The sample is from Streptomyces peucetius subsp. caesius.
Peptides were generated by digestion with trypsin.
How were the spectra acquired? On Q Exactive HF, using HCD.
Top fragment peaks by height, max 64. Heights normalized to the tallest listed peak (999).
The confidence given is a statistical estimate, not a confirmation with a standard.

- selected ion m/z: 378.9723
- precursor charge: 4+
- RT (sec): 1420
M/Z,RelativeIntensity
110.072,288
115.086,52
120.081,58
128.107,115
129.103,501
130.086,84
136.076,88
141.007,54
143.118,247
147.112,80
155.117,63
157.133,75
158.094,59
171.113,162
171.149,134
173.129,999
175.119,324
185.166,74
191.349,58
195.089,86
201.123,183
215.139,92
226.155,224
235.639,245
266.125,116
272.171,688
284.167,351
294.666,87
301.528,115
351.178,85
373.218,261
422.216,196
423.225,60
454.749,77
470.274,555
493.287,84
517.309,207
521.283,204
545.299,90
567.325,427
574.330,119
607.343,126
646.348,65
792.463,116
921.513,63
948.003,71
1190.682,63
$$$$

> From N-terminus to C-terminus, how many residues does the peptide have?
Residues: 15.

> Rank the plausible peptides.
TVVGVHGAPKPPPTR (firm)

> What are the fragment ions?
175.119: y1, 373.218: y3, 470.274: y4, 235.639: y4 2+, 567.325: y5, 284.167: y5 2+, 607.343: y12 2+, 201.123: b2, 158.094: y1-NH3, 173.129: a2, 195.089: internal-HG, 226.155: internal-PK, 266.125: internal-HGA, 351.178: internal-GVHG, 517.309: internal-PKPPP, 110.072: imm. H

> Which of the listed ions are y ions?
y1, y3, y4, y5 and y12.

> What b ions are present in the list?
b2.

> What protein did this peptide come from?
6-phosphogluconolactonase (pgl, A0ABY6I3N1), residues 175 to 189.

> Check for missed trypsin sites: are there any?
Zero missed sites.